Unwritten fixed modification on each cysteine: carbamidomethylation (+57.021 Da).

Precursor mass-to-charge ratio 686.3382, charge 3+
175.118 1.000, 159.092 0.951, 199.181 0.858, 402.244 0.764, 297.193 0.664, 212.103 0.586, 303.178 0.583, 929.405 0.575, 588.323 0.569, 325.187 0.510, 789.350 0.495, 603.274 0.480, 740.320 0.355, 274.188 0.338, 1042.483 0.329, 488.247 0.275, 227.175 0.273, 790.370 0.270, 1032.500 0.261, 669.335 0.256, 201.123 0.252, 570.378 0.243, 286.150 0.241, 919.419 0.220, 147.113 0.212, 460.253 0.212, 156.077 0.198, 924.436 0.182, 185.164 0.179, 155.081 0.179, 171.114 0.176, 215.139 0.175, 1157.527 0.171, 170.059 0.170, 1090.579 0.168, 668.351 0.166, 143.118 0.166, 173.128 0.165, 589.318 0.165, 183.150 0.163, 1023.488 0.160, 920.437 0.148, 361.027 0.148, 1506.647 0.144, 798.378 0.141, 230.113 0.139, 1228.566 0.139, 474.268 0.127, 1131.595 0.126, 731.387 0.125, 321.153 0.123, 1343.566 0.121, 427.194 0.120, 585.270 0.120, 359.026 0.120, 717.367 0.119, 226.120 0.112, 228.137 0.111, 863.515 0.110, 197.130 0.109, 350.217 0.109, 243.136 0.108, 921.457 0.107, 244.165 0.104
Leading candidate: IIPGGIYDADLN(-17.03)DEWVQR (75%)
Observed mass: 2055.993 Da
Ions assigned: 159.092 imm. W | 175.118 y1 | 199.181 a2 | 212.103 internal PGG | 227.175 b2 | 286.150 y2-NH3 | 303.178 y2 | 325.187 internal IPGG | 402.244 y3 | 488.247 internal PGGIY | 588.323 y4 | 603.274 internal PGGIYD | 717.367 y5 | 929.405 y7 | 1042.483 y8 | 1157.527 y9 | 1228.566 y10 | 1343.566 y11 | 1506.647 y12

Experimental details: The sample comes from Homo sapiens. Sample conditions: material: whole ejaculate; clinical group: healthy normozoospermic fertile. Proteins were subjected to digestion with trypsin. The data come from Q Exactive HF.